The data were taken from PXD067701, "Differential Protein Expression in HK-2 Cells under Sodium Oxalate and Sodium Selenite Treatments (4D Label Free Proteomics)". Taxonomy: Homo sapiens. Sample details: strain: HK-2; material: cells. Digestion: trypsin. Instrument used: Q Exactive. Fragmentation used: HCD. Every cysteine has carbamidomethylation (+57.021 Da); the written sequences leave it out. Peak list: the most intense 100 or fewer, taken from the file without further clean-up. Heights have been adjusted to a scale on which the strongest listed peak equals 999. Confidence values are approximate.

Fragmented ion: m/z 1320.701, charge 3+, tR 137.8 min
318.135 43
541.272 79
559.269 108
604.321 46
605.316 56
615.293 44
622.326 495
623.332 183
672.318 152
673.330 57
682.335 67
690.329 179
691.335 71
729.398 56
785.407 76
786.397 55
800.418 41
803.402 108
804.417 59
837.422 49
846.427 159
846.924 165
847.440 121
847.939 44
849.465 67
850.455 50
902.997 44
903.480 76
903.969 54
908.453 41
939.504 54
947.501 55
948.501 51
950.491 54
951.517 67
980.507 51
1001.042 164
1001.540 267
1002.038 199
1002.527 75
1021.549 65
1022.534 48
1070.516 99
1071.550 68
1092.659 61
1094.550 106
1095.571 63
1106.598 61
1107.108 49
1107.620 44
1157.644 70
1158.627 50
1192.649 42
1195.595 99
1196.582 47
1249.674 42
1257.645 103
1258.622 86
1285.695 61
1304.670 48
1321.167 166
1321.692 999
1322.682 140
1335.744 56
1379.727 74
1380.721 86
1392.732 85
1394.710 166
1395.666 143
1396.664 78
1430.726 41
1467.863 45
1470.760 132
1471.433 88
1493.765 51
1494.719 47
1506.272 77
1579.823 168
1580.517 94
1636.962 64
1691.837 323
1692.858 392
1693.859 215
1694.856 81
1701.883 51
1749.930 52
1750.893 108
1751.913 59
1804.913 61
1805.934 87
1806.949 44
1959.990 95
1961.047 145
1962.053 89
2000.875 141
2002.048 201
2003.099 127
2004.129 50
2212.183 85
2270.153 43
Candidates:
1. GISETAMIFAGVDVTKEPIPVLPTVHYNMGGIPTNYK: 90%
Monoisotopic mass: 3959.0213 Da | Intensity explained: 34% | Source protein: Succinate dehydrogenase [ubiquinone] flavoprotein subunit, mitochondrial (SDHA, P31040) | Taxon: Homo sapiens | Precursor neutral mass: 3959.081 Da
Ion assignments: y5 = 622.326 | y31-NH3++ = 1692.858 | y15 = 1691.837 | y18++ isotope = 1001.540 | y18++ 2nd isotope = 1002.038 | y5 isotope = 623.332 | b7 = 690.329 | y15++ isotope = 846.924 | y18++ = 1001.042 | y15++ = 846.427 | b7-H2O = 672.318 | b8 = 803.402 | b6 = 559.269 | y10 = 1094.550 | b19 = 1959.990 | b6-H2O = 541.272 | b7 isotope = 691.335 | y8 = 849.465 | y16 = 1804.913 | b19++ = 980.507 | y15-H2O++ = 837.422 | y5-H2O = 604.321